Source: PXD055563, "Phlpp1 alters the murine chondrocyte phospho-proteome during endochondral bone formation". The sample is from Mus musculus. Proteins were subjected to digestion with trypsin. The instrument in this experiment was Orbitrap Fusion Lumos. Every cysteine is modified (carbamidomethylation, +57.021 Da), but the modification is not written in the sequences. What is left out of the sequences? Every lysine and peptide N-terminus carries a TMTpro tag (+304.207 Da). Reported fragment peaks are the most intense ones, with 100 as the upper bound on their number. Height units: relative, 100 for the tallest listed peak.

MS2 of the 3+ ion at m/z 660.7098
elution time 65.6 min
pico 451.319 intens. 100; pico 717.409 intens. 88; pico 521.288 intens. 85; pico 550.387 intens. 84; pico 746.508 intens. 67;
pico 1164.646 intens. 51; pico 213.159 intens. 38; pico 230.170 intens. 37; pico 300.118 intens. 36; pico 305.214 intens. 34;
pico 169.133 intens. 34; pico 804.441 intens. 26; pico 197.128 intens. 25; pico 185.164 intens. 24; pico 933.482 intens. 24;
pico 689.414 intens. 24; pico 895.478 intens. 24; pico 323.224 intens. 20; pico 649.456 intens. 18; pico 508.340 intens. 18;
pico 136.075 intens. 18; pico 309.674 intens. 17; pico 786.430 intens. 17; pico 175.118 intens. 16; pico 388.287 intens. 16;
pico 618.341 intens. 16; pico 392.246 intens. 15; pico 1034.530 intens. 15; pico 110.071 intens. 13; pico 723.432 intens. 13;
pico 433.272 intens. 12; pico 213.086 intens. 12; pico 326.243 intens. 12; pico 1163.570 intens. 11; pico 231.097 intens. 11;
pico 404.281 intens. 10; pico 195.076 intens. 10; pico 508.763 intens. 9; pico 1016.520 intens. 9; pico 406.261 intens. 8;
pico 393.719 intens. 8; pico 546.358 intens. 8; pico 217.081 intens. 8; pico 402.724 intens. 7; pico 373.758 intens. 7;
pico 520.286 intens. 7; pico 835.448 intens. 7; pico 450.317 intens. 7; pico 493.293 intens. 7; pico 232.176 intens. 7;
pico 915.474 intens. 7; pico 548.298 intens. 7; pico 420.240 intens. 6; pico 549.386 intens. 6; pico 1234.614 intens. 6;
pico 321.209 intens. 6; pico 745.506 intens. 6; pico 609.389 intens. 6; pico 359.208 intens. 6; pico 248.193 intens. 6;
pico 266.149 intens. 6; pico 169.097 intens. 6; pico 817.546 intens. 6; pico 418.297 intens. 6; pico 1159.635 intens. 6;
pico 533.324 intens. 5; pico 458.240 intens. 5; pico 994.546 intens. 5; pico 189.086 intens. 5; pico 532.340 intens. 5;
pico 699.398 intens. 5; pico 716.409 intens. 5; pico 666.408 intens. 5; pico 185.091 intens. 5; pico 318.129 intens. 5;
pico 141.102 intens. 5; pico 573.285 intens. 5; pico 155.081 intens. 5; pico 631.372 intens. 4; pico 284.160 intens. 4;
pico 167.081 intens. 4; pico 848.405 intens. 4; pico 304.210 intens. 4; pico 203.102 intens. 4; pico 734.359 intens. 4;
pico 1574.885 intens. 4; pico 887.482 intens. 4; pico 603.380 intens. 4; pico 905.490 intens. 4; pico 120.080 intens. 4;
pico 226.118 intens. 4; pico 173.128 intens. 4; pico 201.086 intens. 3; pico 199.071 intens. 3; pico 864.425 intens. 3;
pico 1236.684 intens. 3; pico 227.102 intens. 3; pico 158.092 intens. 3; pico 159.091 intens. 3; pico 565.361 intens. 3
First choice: SEPVSETEAPVVK
Conf.: almost certain, 99%
Mods: only the fixed ones
Monoisotopic mass: 1979.1072 Da
Mass error: +0.2 ppm
Intensity explained: 59%
Backbone bonds with an ion: 12 of 12
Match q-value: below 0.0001
Protein match: Pleckstrin homology domain containing, family A member 5 (Plekha5, E9Q6H8)
Protein's organism: Mus musculus
Order taken from the database: none
Peak labels: [(451.319, "y1"), (550.387, "y2"), (649.456, "y3"), (746.508, "y4"), (373.758, "y4^2"), (817.546, "y5"), (392.246, "b1"), (521.288, "b2"), (618.341, "b3"), (717.409, "b4"), (804.441, "b5"), (933.482, "b6"), (1034.530, "b7"), (1163.570, "b8"), (1234.614, "b9"), (699.398, "b4-H2O"), (786.430, "b5-H2O"), (915.474, "b6-H2O"), (1016.520, "b7-H2O"), (493.293, "a2"), (689.414, "a4"), (905.490, "a6"), (141.102, "int AP-CO"), (169.097, "int AP"), (169.133, "int PV-CO"), (189.086, "int SE-CO"), (197.128, "int PV"), (199.071, "int SE-H2O"), (201.086, "int EA"), (203.102, "int ET-CO"), (213.086, "int ET-H2O"), (217.081, "int SE"), (227.102, "int EP"), (231.097, "int ET"), (266.149, "int PVS-H2O"), (284.160, "int PVS"), (300.118, "int SET-H2O"), (318.129, "int SET"), (305.214, "tag ion")]